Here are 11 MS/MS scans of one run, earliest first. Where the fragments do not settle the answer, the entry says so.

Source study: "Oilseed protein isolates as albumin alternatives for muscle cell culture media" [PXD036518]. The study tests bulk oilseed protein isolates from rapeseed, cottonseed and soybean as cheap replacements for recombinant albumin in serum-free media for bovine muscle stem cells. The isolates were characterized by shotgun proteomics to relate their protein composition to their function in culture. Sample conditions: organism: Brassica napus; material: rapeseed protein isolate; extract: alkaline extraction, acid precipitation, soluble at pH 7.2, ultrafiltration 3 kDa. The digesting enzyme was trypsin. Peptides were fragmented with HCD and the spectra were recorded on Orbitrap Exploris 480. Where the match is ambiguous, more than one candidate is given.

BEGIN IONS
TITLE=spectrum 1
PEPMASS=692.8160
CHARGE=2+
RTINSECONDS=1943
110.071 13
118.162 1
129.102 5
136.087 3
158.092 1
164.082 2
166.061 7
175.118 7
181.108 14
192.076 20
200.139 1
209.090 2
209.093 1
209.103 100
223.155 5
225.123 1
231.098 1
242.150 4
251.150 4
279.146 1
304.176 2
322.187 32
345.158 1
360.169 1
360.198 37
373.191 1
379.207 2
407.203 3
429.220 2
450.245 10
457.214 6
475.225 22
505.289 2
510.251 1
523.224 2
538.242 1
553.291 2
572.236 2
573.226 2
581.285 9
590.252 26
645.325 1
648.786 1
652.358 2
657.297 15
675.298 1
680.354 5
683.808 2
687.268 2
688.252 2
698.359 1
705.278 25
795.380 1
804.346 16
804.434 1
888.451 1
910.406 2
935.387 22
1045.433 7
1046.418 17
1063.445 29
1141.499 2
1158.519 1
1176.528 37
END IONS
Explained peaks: 110.071 (Imm-H), 158.092 (y1-17), 175.118 (y1), 181.108 (a2), 209.103 (b2), 223.155 (internal HI-28), 242.150 (internal IQ), 251.150 (internal HI), 304.176 (b3-18), 322.187 (b3), 360.198 (y3), 373.191 (internal IQM), 379.207 (internal HIQ), 450.245 (b4), 457.214 (y4-18), 475.225 (y4), 510.251 (internal HIQM), 523.224 (y9-18^2+), 553.291 (a5), 572.236 (y5-18), 573.226 (y5-17), 581.285 (b5), 590.252 (y5), 648.786 (y11-17^2+), 652.358 (a6), 657.297 (y11^2+), 680.354 (b6), 683.808 (precursor-18^2+), 687.268 (y6-18), 688.252 (y6-17), 705.278 (y6), 795.380 (b7), 804.346 (y7), 910.406 (b8), 935.387 (y8), 1045.433 (y9-18), 1046.418 (y9-17), 1063.445 (y9), 1158.519 (y10-18), 1176.528 (y10)
Putative IDs: {"AHIQMVN[Deamidated]DN[Deamidated]GQR": "99%"}
Modified residues: deamidation on N7 and deamidation on N9; Precursor error: -1.9 ppm; Bond coverage: 10 of 11; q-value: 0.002

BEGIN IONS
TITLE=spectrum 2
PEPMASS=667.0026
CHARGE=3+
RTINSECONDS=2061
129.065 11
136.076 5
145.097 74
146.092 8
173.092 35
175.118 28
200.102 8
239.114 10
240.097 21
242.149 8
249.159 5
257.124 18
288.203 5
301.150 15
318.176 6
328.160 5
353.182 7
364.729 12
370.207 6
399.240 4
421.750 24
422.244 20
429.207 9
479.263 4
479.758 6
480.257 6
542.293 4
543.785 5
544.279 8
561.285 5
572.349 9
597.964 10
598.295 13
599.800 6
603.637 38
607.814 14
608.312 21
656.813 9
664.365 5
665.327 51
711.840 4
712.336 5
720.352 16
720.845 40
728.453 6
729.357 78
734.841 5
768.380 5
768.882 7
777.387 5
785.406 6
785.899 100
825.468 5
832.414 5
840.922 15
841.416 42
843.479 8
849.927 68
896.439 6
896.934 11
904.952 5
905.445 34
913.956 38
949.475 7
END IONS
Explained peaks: 145.097 (a2), 173.092 (b2), 175.118 (y1), 200.102 (internal AQ), 242.149 (internal QL), 257.124 (internal QQ), 288.203 (y2), 301.150 (b3), 328.160 (internal AQQ), 364.729 (y6^2+), 370.207 (internal QQL), 422.244 (y7^2+), 429.207 (b4), 479.758 (y8^2+), 480.257 (y8^2+ iso1), 542.293 (b5), 543.785 (y9^2+), 572.349 (y5), 607.814 (y10^2+), 656.813 (y11-17^2+), 665.327 (y11^2+), 720.352 (y12-18^2+), 720.845 (y12-17^2+), 728.453 (y6), 729.357 (y12^2+), 777.387 (y13-17^2+), 785.899 (y13^2+), 840.922 (y14-18^2+), 841.416 (y14-17^2+), 843.479 (y7), 849.927 (y14^2+), 904.952 (y15-18^2+), 905.445 (y15-17^2+), 913.956 (y15^2+), 949.475 (y16^2+)
Putative IDs: {"TAQQLQN[Deamidated]QQDN[Deamidated]RGNIIR": "70%", "TAQQLQN[Deamidated]QQ[Deamidated]DNRGNIIR": "10%", "TAQQLQNQ[Deamidated]QDN[Deamidated]RGNIIR": "10%", "TAQQLQNQQ[Deamidated]DN[Deamidated]RGNIIR": "5%"}

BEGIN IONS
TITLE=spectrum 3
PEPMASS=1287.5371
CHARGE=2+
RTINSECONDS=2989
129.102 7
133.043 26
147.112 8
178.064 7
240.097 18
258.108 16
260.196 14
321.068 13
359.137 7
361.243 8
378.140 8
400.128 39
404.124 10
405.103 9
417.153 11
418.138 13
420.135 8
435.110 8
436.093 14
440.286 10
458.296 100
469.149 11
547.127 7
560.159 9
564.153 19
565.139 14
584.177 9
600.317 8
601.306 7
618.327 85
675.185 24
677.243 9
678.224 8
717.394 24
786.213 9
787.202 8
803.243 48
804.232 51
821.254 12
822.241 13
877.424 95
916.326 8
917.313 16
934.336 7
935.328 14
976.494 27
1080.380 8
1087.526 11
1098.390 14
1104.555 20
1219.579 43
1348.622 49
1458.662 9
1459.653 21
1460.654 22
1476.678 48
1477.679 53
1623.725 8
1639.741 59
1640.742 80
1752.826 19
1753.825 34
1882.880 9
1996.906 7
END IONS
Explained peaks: 129.102 (y1-18), 133.043 (Imm-C(cam)), 147.112 (y1), 240.097 (b2-18), 258.108 (b2), 260.196 (y2), 321.068 (internal C[Carbamidomethyl]C[Carbamidomethyl]), 359.137 (internal C[Carbamidomethyl]PT), 361.243 (y3), 400.128 (b3-18), 404.124 (internal C[Carbamidomethyl]NE), 418.138 (b3), 420.135 (internal C[Carbamidomethyl]VC[Carbamidomethyl]), 435.110 (internal C[Carbamidomethyl]C[Carbamidomethyl]N), 440.286 (y4-18), 458.296 (y4), 560.159 (b4-18), 564.153 (internal C[Carbamidomethyl]C[Carbamidomethyl]NE), 600.317 (y5-18), 601.306 (y5-17), 618.327 (y5), 675.185 (b5-17), 717.394 (y6), 803.243 (b6-18), 804.232 (b6-17), 821.254 (b6), 877.424 (y7), 916.326 (b7-18), 917.313 (b7-17), 934.336 (b7), 976.494 (y8), 1080.380 (b8-17), 1087.526 (y9-17), 1104.555 (y9), 1219.579 (y10), 1348.622 (y11), 1458.662 (y12-18), 1459.653 (y12-17), 1460.654 (y12-17 iso1), 1476.678 (y12), 1477.679 (y12 iso1), 1639.741 (y13), 1640.742 (y13 iso1), 1752.826 (y14), 1753.825 (y14 iso1)
Putative IDs: {"EQC[Carbamidomethyl]C[Carbamidomethyl]NELYQEDQVC[Carbamidomethyl]VC[Carbamidomethyl]PTLK with an M+1 precursor": "45%", "EQC[Carbamidomethyl]C[Carbamidomethyl]N[Deamidated]ELYQEDQVC[Carbamidomethyl]VC[Carbamidomethyl]PTLK": "35%"}

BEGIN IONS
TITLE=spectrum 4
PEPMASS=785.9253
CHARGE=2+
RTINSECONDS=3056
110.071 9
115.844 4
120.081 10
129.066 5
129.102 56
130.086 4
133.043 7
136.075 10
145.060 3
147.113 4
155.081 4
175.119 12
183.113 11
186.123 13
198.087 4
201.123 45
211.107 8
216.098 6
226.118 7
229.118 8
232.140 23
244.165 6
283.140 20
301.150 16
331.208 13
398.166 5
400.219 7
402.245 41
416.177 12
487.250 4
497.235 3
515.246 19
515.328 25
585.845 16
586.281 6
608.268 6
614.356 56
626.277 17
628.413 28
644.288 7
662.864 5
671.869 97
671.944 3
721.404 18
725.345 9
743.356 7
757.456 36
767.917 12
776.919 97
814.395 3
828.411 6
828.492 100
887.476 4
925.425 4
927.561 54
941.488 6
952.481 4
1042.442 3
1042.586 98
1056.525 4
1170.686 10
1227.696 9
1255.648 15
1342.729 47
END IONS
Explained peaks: 175.119 (y1), 186.123 (internal GK), 201.123 (a2), 211.107 (b2-18), 229.118 (b2), 232.140 (y2), 301.150 (internal N[Deamidated]GK), 331.208 (y3), 400.219 (internal VN[Deamidated]GK), 402.245 (y4), 416.177 (internal N[Deamidated]GKD), 515.328 (y5), 585.845 (y11^2+), 614.356 (y12^2+), 626.277 (b6-18), 628.413 (y6), 644.288 (b6), 662.864 (y13-18^2+), 671.869 (y13^2+), 721.404 (y14^2+), 725.345 (b7-18), 743.356 (b7), 757.456 (y7), 776.919 (precursor-18^2+), 814.395 (b8), 828.492 (y8), 925.425 (b9-18), 927.561 (y9), 1042.586 (y10), 1056.525 (b10), 1170.686 (y11), 1227.696 (y12), 1342.729 (y13)
Putative IDs: {"EVN[Deamidated]GKDVAELIAVGR": "99%"}
Modified residues: deamidation on N3; Precursor error: -0.1 ppm; Bond coverage: 14 of 14; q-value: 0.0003

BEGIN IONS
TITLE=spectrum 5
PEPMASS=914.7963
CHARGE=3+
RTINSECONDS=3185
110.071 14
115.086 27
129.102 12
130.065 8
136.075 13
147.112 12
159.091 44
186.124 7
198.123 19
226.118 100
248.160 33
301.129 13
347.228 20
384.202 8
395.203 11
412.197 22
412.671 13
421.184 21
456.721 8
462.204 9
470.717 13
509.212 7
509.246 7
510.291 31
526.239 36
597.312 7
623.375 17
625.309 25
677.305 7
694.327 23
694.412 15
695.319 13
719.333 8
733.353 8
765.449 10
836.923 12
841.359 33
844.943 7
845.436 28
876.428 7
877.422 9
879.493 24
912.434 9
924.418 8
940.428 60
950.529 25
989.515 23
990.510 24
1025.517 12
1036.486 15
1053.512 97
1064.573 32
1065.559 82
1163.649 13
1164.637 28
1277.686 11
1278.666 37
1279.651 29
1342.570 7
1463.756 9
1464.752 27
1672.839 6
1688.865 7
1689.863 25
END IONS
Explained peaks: 110.071 (Imm-H), 129.102 (y1-18), 136.075 (Imm-Y), 147.112 (y1), 159.091 (Imm-W), 198.123 (internal PQ-28), 226.118 (internal PQ), 248.160 (y2), 301.129 (internal WN), 347.228 (y3), 395.203 (b4), 412.197 (internal PQW), 412.671 (b8-17^2+), 421.184 (b8^2+), 462.204 (b9-17^2+), 470.717 (b9^2+), 509.246 (b5), 510.291 (y4), 526.239 (internal PQWN), 623.375 (y5), 625.309 (internal PQWNV), 677.305 (b7-17), 694.327 (b7), 694.412 (y6), 765.449 (y7), 836.923 (y15-17^2+), 841.359 (b8), 845.436 (y15^2+), 876.428 (b9-64), 879.493 (y8), 912.434 (a9), 940.428 (b9), 950.529 (y9), 989.515 (b10-64), 990.510 (b10-64 iso1), 1025.517 (a10), 1036.486 (b10-17), 1053.512 (b10), 1065.559 (y10), 1278.666 (y12), 1464.752 (y13), 1672.839 (y15-17), 1689.863 (y15)
Putative IDs: {"GSIHNNAM[Oxidation]VLPQWNVN[Deamidated]ANAALYVTK": "45%", "GSIHNNAM[Oxidation]VLPQWN[Deamidated]VNANAALYVTK": "35%", "GSIHNNAM[Oxidation]VLPQWNVNANAALYVTK with an M+1 precursor": "10%", "GSIHNNAM[Oxidation]VLPQ[Deamidated]WNVNANAALYVTK": "5%"}

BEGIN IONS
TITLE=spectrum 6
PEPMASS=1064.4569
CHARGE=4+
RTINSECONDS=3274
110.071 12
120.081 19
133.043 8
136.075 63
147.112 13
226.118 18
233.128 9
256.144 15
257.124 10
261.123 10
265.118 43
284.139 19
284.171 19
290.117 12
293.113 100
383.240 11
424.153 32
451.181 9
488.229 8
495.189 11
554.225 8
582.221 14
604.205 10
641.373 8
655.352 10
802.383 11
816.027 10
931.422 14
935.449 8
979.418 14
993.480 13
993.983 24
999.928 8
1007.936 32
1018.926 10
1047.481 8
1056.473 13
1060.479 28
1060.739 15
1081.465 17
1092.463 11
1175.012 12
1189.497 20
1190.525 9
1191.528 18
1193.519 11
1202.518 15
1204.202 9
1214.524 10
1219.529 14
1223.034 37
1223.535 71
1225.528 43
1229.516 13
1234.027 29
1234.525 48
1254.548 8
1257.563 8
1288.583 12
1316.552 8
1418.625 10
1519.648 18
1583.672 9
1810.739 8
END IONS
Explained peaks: 110.071 (Imm-H), 120.081 (Imm-F), 136.075 (Imm-Y), 147.112 (y1), 226.118 (internal QP), 233.128 (internal PY-28), 256.144 (internal PW-28), 257.124 (internal QQ), 261.123 (internal PY), 265.118 (a2), 284.139 (internal PW), 284.171 (y2), 290.117 (internal MAS), 293.113 (b2), 383.240 (y3), 424.153 (b3), 488.229 (internal PWFG), 495.189 (b4), 554.225 (a5), 582.221 (b5), 655.352 (y6), 802.383 (y7), 931.422 (y8), 979.418 (y17^2+), 1007.936 (y18^2+), 1060.479 (y9), 1081.465 (y19^2+), 1214.524 (y21-17^2+), 1223.034 (y21^2+), 1223.535 (y21^2+ iso1), 1288.583 (y11), 1810.739 (b15)
Putative IDs: {"YEMASPYTFQGEQQQPWFGPGQEEEVEEEM[Oxidation]SGQVHK plus a sodium ion in place of a proton (+21.982 Da), site not determined": "40%"}

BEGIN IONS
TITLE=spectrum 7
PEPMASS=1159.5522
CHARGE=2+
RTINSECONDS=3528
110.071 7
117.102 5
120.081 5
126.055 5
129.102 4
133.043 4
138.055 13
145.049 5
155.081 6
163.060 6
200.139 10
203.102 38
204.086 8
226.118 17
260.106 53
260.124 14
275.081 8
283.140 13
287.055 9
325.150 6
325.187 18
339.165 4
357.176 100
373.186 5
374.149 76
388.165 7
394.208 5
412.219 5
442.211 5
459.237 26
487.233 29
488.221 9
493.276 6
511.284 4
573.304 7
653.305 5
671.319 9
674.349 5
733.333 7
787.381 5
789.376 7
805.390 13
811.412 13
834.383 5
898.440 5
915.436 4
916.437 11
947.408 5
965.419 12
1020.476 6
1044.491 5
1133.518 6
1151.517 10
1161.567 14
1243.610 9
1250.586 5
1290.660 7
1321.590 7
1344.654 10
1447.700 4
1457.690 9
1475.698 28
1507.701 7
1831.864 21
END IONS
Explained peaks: 120.081 (Imm-F), 133.043 (Imm-C(cam)), 155.081 (internal PG), 203.102 (y2), 226.118 (internal PQ), 260.106 (b2), 260.124 (y3), 275.081 (internal C[Carbamidomethyl]N), 325.187 (internal NIP), 339.165 (y4-18), 357.176 (y4), 373.186 (internal PFQ), 374.149 (b3), 388.165 (internal C[Carbamidomethyl]NI), 412.219 (internal PQVS), 459.237 (a4), 487.233 (b4), 488.221 (y5), 511.284 (internal PQVSV), 573.304 (internal PFQK[Lactyl]), 671.319 (internal PQVSVC[Carbamidomethyl]), 674.349 (internal PFQK[Lactyl]T), 789.376 (y7), 805.390 (internal PFQK[Lactyl]TM), 811.412 (b7), 898.440 (b8), 916.437 (y16^2+), 1161.567 (y10), 1321.590 (y11), 1507.701 (y13), 1831.864 (y16)
Putative IDs: {"VC[Carbamidomethyl]NIPQVSVC[Carbamidomethyl]PFQK[Lactyl]TMPGPS": "35%"}

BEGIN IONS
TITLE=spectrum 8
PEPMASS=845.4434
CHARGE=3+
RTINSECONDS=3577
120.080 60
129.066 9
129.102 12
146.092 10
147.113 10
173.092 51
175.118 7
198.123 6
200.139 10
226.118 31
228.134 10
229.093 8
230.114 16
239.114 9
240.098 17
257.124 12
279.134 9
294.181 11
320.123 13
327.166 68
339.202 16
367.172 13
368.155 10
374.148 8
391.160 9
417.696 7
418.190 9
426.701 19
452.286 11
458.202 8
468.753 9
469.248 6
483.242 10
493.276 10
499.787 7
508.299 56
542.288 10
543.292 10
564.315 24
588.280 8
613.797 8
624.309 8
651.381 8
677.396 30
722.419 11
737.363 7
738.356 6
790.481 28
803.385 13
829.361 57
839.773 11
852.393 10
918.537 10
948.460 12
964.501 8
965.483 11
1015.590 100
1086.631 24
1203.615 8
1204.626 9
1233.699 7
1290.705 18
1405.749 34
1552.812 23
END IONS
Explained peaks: 120.080 (Imm-F), 129.102 (y1-18), 147.113 (y1), 198.123 (internal PQ-28), 200.139 (internal NI-28), 226.118 (internal PQ), 228.134 (internal NI), 229.093 (internal NN), 239.114 (b2-18), 240.098 (b2-17), 257.124 (b2), 294.181 (y2), 320.123 (internal FN[Deamidated]G), 339.202 (y6^2+), 367.172 (b3-18), 368.155 (b3-17), 391.160 (internal N[Deamidated]GFA), 426.701 (b7-17^2+), 452.286 (internal PQIL), 483.242 (b8-17^2+), 493.276 (y4), 499.787 (y9-17^2+), 508.299 (y9^2+), 564.315 (y5), 613.797 (b10-18^2+), 624.309 (b5-17), 651.381 (internal PQILAQ), 677.396 (y6), 737.363 (b6-18), 738.356 (b6-17), 790.481 (y7), 839.773 (precursor-17^3+), 852.393 (b7-17), 918.537 (y8), 964.501 (b8-18), 965.483 (b8-17), 1015.590 (y9), 1086.631 (y10), 1233.699 (y11), 1405.749 (y13), 1552.812 (y14)
Putative IDs: {"QQQKQNNIFN[Deamidated]GFAPQILAQAFK": "99%"}
Modified residues: deamidation on N10; Precursor error: +0.2 ppm; Bond coverage: 13 of 21; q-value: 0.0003

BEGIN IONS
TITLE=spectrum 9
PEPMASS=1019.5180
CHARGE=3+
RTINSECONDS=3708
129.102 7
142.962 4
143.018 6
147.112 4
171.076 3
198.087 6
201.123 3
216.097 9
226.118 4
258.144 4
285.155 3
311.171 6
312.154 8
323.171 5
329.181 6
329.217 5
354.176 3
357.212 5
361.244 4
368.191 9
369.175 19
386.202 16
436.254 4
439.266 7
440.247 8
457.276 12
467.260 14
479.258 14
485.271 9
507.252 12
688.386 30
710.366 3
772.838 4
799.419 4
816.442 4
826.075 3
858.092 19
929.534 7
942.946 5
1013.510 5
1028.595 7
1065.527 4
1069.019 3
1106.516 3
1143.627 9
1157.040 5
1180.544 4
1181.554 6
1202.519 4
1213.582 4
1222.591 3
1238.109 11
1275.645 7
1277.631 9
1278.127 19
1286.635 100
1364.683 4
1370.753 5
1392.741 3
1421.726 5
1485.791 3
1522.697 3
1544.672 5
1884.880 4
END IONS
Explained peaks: 129.102 (y1-18), 147.112 (y1), 198.087 (b2-18), 201.123 (internal SL), 216.097 (b2), 226.118 (internal PQ), 258.144 (internal SLG), 285.155 (internal LGN), 311.171 (b3-18), 312.154 (b3-17), 323.171 (internal PPQ), 329.181 (b3), 357.212 (internal SLGV), 361.244 (y3), 368.191 (b4-18), 369.175 (b4-17), 386.202 (b4), 436.254 (internal PPQL), 440.247 (internal LQPT), 457.276 (a5), 467.260 (b5-18), 485.271 (b5), 688.386 (y6), 799.419 (y7-17), 816.442 (y7), 929.534 (y8), 1013.510 (precursor-18^3+), 1028.595 (y9), 1069.019 (y19^2+), 1143.627 (y10), 1238.109 (y22^2+), 1277.631 (y23-18^2+), 1278.127 (y23-17^2+), 1286.635 (y23^2+), 1364.683 (y25^2+), 1370.753 (y12)
Putative IDs: {"QSLGVPPQLGNAC[Carbamidomethyl]NLDNLDVLQPTETIK with a sodium ion in place of a proton (+21.982 Da); the site is not settled": "45%", "QSLGVPPQIGNAC[Carbamidomethyl]NLDNLDVLQPTETIK with a sodium ion in place of a proton (+21.982 Da) (unlocalised)": "45%"}

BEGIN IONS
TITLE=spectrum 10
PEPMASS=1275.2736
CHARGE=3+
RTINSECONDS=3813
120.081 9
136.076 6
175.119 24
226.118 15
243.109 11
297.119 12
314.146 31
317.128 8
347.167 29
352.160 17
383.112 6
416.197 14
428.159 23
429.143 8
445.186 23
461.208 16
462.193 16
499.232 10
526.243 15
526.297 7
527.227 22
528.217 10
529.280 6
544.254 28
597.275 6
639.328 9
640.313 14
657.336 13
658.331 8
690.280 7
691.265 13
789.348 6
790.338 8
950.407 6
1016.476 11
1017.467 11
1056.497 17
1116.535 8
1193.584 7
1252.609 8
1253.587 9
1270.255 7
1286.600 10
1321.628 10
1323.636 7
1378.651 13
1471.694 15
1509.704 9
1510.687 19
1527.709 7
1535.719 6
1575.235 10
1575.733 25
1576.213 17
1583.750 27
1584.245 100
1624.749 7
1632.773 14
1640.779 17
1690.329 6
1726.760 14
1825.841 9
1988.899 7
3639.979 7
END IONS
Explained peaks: 136.076 (Imm-Y), 175.119 (y1), 226.118 (internal PQ), 243.109 (b2), 297.119 (b3-17), 314.146 (b3), 317.128 (internal NAM), 347.167 (y3), 416.197 (internal NAMV), 428.159 (b4-17), 445.186 (b4), 462.193 (y4), 526.243 (b5-18), 527.227 (b5-17), 544.254 (b5), 597.275 (internal PQWNA), 639.328 (b6-18), 640.313 (b6-17), 657.336 (b6), 691.265 (y6), 790.338 (y7), 1017.467 (y9), 1116.535 (y10), 1193.584 (y22^2+), 1321.628 (y25^2+), 1378.651 (y26^2+), 1471.694 (y27^2+), 1510.687 (y14), 1535.719 (y28^2+), 1575.235 (y29-18^2+), 1575.733 (y29-17^2+), 1584.245 (y29^2+), 1640.779 (y30^2+), 1690.329 (y31^2+), 1726.760 (y16), 1825.841 (y17), 1988.899 (y18)
Putative IDs: {"QNAMVLPQWNANANAVLYVTDGEAHVQVVNDN[Deamidated]GDR": "85%"}
Modified residues: deamidation on N32; Precursor error: -0.8 ppm; Bond coverage: 21 of 34

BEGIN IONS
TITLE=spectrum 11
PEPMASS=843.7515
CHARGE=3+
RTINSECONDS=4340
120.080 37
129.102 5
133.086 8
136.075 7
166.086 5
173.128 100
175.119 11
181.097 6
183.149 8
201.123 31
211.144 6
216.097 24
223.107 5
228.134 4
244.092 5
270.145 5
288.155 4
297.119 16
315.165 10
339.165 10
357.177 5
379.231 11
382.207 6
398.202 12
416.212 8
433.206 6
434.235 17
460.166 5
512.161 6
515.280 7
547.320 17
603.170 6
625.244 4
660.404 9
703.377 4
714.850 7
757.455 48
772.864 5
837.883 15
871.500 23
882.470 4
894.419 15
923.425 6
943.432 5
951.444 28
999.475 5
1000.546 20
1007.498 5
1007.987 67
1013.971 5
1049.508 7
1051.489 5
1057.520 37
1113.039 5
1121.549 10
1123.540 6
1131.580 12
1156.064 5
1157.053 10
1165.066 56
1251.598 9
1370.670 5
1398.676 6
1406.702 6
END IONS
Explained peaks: 120.080 (Imm-F), 173.128 (a2), 175.119 (y1), 183.149 (internal PL-28), 201.123 (b2), 211.144 (internal PL), 216.097 (internal SQ), 228.134 (internal QV), 244.092 (internal EN), 270.145 (b3-18), 288.155 (b3), 315.165 (internal SQV), 379.231 (y7^2+), 398.202 (b4-18), 416.212 (b4), 434.235 (y4), 515.280 (b5), 547.320 (y5), 660.404 (y6), 757.455 (y7), 837.883 (y14^2+), 871.500 (y8), 894.419 (y15^2+), 951.444 (y16^2+), 999.475 (y17-17^2+), 1000.546 (y9), 1007.987 (y17^2+), 1057.520 (y18^2+), 1113.039 (y19-17^2+), 1121.549 (y19^2+), 1123.540 (b10), 1131.580 (y10), 1156.064 (y20-18^2+), 1165.066 (y20^2+), 1251.598 (b11), 1370.670 (a12), 1398.676 (b12), 1406.702 (y12)
Putative IDs: {"SISQVLNLMDQFMENPLLSATR plus a sodium ion in place of a proton (+21.982 Da), site not determined": "90%"}
Organism: Brassica napus